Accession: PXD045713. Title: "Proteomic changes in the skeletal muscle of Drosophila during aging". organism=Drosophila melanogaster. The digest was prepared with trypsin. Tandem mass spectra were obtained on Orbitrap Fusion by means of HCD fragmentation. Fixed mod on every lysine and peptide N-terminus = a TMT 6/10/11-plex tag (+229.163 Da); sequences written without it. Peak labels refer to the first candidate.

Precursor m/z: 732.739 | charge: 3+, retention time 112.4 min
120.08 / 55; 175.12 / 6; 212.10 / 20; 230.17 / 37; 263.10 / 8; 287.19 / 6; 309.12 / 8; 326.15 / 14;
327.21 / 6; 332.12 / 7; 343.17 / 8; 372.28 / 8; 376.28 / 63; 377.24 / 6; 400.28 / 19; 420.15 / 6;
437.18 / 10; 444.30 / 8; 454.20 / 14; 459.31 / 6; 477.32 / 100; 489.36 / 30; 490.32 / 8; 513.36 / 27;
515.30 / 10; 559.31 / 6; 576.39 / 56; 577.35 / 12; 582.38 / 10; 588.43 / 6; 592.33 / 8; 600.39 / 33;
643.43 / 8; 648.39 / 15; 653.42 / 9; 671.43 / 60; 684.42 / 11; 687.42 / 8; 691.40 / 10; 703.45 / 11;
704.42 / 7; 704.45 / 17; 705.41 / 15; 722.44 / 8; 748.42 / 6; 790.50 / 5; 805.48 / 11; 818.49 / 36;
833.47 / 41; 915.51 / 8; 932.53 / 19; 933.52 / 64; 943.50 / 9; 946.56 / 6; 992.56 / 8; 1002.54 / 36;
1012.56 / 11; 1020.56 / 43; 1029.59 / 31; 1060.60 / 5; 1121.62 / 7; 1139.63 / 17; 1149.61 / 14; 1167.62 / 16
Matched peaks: Imm-F (120.08), internal-PN (212.10), intact tag (230.17), internal-FD (263.10), b1 (287.19), internal-PNN (326.15), a2 (372.28), y1 (376.28), b2 (400.28), internal-PNNQ (454.20), y2-H2O (459.31), y2 (477.32), b3 (513.36), y7^2 (515.30), y3 (576.39), b4-H2O (582.38), b4 (600.39), a5 (643.43), b5-H2O (653.42), b5 (671.43), y4-NH3 (687.42), y4 (704.45), a6 (790.50), b6 (818.49), b7-H2O (915.51), y6 (932.53), b7 (933.52), a8 (992.56), b8-H2O (1002.54), y7-NH3 (1012.56), b8 (1020.56), y7 (1029.59), a9 (1139.63), b9-H2O (1149.61), b9 (1167.62)
Candidate: GILSAFDSFPNNQVTK, 99%
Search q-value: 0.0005; Precursor neutral mass: 2195.195 Da; Order taken from the database: none